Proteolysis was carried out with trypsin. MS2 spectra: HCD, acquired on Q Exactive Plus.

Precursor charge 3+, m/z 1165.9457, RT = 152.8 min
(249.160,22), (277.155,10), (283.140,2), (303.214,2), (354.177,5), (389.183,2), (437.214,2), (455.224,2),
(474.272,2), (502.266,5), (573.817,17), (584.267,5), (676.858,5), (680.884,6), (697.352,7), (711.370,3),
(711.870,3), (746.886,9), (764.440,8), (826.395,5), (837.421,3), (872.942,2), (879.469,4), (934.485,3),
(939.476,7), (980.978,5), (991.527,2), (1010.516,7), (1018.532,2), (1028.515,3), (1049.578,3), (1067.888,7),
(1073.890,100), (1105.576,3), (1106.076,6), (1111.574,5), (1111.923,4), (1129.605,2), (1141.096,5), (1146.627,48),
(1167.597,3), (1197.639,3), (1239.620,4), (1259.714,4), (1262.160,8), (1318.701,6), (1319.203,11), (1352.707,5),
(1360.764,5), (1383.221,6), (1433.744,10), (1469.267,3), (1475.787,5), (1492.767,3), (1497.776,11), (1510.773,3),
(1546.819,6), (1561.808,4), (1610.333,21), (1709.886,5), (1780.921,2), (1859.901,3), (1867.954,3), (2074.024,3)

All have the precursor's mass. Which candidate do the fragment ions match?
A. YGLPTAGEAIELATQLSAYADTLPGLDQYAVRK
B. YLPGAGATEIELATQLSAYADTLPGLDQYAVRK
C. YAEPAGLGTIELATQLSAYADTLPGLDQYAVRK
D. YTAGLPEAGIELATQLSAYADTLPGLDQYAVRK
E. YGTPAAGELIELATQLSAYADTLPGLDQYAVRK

B fits best.

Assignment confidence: 99%
Peak assignments:
249.160: a2
277.155: b2
283.140: int(PGAG)
303.214: y2
354.177: int(PGAGA)
455.224: int(PGAGAT)
474.272: a5
502.266: b5
573.817: y10++
680.884: y12++
764.440: y6
879.469: y7
934.485: y17++
1049.578: y9
1073.890: y31+++
1105.576: y20++
1106.076: y20++ iso1
1129.605: y10-NH3
1141.096: y21++
1146.627: y10
1197.639: y22++
1259.714: y11
1262.160: y23++
1318.701: y24++
1319.203: y24++ iso1
1360.764: y12
1383.221: y25++
1433.744: y26++
1469.267: y27++
1475.787: y13
1497.776: y28++
1546.819: y14
1561.808: y30++
1610.333: y31++
1709.886: y15
1780.921: y16
1867.954: y17